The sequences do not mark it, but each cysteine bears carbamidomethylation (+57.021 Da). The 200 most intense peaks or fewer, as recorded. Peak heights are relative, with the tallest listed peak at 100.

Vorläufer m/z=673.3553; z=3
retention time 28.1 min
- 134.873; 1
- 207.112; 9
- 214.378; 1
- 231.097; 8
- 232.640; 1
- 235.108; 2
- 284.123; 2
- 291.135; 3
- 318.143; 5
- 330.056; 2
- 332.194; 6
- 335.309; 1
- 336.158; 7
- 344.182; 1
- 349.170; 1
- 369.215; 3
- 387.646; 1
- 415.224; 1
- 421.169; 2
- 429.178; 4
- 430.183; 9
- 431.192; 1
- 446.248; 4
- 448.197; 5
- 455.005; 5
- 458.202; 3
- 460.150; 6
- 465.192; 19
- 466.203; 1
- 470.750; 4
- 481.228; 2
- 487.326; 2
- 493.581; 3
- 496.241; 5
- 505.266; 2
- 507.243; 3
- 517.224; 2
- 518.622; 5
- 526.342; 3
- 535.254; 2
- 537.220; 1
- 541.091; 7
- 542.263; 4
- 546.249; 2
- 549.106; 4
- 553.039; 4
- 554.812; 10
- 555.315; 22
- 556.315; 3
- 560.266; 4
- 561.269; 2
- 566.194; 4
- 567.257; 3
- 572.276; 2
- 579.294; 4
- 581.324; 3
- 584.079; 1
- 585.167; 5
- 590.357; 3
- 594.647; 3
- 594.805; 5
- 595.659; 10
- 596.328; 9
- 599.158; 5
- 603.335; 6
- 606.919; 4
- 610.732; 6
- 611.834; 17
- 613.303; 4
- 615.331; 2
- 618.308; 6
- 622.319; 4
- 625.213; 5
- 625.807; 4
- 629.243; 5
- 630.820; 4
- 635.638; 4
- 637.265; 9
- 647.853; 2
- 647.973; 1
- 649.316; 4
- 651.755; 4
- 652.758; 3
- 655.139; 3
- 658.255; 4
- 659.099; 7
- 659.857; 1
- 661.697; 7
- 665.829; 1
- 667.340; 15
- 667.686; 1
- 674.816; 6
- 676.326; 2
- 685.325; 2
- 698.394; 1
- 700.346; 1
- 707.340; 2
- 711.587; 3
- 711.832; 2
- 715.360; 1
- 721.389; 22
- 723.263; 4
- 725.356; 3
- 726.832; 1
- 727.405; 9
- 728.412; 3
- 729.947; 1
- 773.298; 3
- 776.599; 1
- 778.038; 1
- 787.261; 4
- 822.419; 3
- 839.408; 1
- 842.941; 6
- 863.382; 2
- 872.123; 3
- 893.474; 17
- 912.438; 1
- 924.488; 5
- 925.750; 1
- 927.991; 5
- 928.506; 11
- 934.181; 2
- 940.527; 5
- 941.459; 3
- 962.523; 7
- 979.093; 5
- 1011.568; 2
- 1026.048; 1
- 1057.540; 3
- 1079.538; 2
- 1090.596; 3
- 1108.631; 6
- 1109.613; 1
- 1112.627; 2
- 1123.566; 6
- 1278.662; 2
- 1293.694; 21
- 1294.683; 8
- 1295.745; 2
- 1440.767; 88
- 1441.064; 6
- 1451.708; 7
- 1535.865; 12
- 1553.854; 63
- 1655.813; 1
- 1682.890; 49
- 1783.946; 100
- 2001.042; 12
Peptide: YATEIFANPANVHEVSKK
Estimated probability: 99%
PTMs: none; Molecular formula: C91H140N24O28; Calculated monoisotopic mass: 2017.0269 Da; Precursor mass error: +8.5 ppm; Share of listed intensity explained: 51%; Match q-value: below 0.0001; From protein: Nucleoid-associated protein (SAMN05444388_102499, A0A1M5JEX9); Protein's organism: Flavobacterium johnsoniae; Order not fixed by the main ion series: N11-V12, E14-K18
Interpreted peaks: a2 = 207.11, int TE = 231.10, b2 = 235.11, b3-H2O = 318.14, b3 = 336.16, int TEI = 344.18, int ATEI = 415.22, b4 = 465.19, y10 2+ = 554.81, b5-H2O = 560.27, b5-H2O 13C = 561.27, y5 = 590.36, y11 2+ = 611.83, parent-H2O 3+ = 667.34, parent-NH3 3+ = 667.69, b6-H2O = 707.34, b6 = 725.36, y6 = 727.41, y6 13C = 728.41, y17 2+ = 927.99, y8 = 940.53, y9 = 1011.57, y10-H2O = 1090.60, y10 = 1108.63, y12 = 1293.69, y13 = 1440.77, y14-H2O = 1535.87, y14 = 1553.85, y15 = 1682.89, y16 = 1783.95

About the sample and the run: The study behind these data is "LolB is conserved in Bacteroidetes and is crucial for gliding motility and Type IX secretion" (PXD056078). This sample is of Flavobacterium johnsoniae origin. Cleavage enzyme: trypsin. Acquisition instrument: timsTOF Pro.